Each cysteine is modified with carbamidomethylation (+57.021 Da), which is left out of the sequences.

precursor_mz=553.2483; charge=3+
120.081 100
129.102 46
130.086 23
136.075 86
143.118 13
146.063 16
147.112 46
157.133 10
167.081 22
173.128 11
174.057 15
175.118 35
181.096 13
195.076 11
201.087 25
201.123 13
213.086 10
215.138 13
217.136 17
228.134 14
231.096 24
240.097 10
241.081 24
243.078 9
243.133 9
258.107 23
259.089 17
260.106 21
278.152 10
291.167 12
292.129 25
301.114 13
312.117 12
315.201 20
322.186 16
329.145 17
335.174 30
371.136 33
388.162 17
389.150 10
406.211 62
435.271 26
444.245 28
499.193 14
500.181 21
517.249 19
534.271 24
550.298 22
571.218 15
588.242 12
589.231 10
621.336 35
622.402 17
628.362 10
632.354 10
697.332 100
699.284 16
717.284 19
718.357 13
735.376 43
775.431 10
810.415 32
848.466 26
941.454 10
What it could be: {"QMQEAEMIYQAGMK": "almost certain, 99%"}
Calculated monoisotopic mass: 1656.7310 Da
Mass error: -4.8 ppm
Share of listed intensity explained: 50%
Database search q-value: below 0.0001
From protein: Protein sel-1 homolog 1 (Sel1l, Q9Z2G6)
Precursor neutral mass: 1656.723 Da
Fragment matches:
120.081 100 ?
129.102 46 y1-H2O
130.086 23 y1-NH3
136.075 86 imm. Y
143.118 13 ?
146.063 16 ?
147.112 46 y1
157.133 10 ?
167.081 22 ?
173.128 11 ?
174.057 15 ?
175.118 35 ?
181.096 13 ?
195.076 11 ?
201.087 25 internal-EA
201.123 13 ?
213.086 10 ?
215.138 13 ?
217.136 17 ?
228.134 14 ?
231.096 24 ?
240.097 10 internal-QE-H2O
241.081 24 ?
243.078 9 b2-NH3
243.133 9 ?
258.107 23 internal-QE
259.089 17 ?
260.106 21 b2
278.152 10 y2
291.167 12 ?
292.129 25 internal-YQ
301.114 13 ?
312.117 12 ?
315.201 20 ?
322.186 16 ?
329.145 17 internal-QEA
335.174 30 y3
371.136 33 b3-NH3
388.162 17 b3
389.150 10 internal-MQE
406.211 62 y4
435.271 26 ?
444.245 28 ?
499.193 14 b4-H2O
500.181 21 b4-NH3
517.249 19 ?
534.271 24 y5
550.298 22 ?
571.218 15 b5-NH3
588.242 12 b5
589.231 10 ?
621.336 35 ?
622.402 17 ?
628.362 10 ?
632.354 10 ?
697.332 100 y6
699.284 16 ?
717.284 19 b6
718.357 13 ?
735.376 43 ?
775.431 10 ?
810.415 32 y7
848.466 26 ?
941.454 10 y8

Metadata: This sample is of Mus musculus origin. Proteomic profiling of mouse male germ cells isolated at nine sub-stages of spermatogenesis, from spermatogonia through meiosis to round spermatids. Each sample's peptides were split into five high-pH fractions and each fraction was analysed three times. Peptides were produced with trypsin as the protease. Spectra were recorded on Q Exactive HF using HCD fragmentation.